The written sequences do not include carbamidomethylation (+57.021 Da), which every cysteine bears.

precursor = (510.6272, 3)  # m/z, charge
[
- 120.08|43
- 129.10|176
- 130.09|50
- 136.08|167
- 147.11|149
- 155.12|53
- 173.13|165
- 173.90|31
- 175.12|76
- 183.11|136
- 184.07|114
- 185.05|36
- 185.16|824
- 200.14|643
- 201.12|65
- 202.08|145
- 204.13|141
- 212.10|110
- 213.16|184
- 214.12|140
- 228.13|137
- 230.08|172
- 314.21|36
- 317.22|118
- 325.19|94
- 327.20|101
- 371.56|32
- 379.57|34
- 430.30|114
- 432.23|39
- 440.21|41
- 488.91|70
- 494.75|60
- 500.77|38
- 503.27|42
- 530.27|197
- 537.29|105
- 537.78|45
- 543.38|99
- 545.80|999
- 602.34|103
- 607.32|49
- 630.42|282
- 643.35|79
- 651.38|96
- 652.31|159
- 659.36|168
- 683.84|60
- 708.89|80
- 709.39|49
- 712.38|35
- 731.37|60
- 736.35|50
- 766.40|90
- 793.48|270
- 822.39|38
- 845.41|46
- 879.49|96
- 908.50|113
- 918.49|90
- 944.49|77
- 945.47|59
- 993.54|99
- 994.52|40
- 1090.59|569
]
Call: LVNLPNLDKYNVK [99%]
Formula: C70H116N18O20 | Monoisotopic mass: 1528.8613 Da | Precursor error: -1.0 ppm | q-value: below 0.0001 | Protein match: Putative RNA polymerase II subunit B1 CTD phosphatase rpap-2 (rpap-2, P30641) | Protein positions: 331-343 | Residues whose order the peaks leave open: K9-V12
Labelled peaks:
y1-H2O: 129.10
y1-NH3: 130.09
imm. Y: 136.08
y1: 147.11
a2: 185.16
internal NL-CO: 200.14
internal PN: 212.10
b2: 213.16
internal VN: 214.12
internal NL: 228.13
internal NLP: 325.19
b3: 327.20
internal PNLD: 440.21
y9-NH3²⁺: 537.29
y9²⁺: 545.80
y10²⁺: 602.34
b6: 651.38
y11²⁺: 659.36
y12²⁺: 708.89
internal PNLDKY: 731.37
y6: 766.40
b8: 879.49
y8: 993.54
y9: 1090.59

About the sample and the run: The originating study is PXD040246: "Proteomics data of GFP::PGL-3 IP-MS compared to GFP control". The sample was prepared from Caenorhabditis elegans. Sample details: material: embryos; treatment: heat stress (26 °C); extract: GFP-Trap immunoprecipitation. The peptides come from proteins digested with trypsin. Acquired on Orbitrap Exploris 480 with HCD.